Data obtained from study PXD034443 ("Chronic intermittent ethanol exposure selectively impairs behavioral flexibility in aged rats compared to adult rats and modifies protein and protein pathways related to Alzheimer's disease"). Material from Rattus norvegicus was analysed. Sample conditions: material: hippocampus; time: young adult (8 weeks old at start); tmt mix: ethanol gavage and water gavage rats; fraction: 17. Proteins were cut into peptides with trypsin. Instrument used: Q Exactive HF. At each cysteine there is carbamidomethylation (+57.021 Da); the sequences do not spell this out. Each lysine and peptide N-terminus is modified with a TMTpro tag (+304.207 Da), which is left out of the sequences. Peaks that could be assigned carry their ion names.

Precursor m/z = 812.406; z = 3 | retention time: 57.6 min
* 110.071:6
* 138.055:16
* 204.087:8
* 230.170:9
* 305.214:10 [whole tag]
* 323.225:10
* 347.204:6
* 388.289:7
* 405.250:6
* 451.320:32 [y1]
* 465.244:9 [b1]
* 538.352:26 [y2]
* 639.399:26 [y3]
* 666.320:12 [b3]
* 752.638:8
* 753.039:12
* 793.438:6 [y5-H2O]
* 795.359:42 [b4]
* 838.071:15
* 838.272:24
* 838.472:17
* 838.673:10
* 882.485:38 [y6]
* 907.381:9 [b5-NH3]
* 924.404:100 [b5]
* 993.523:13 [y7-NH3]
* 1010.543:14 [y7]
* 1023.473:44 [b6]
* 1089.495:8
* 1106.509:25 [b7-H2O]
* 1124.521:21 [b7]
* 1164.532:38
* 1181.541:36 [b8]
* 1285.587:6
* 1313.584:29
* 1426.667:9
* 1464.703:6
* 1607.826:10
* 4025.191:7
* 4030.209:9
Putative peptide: CSNEEVTGMIQAGDTSK - 99%
PTMs: only the fixed ones; Formula: C87[13C]14H169N23[15N]4O37S2; Theoretical neutral mass: 2434.1965 Da; Bond coverage: 12 of 16; Precursor neutral mass: 2434.196 Da; Residues whose order the peaks leave open: S2-N3, M9-I10, A12-D14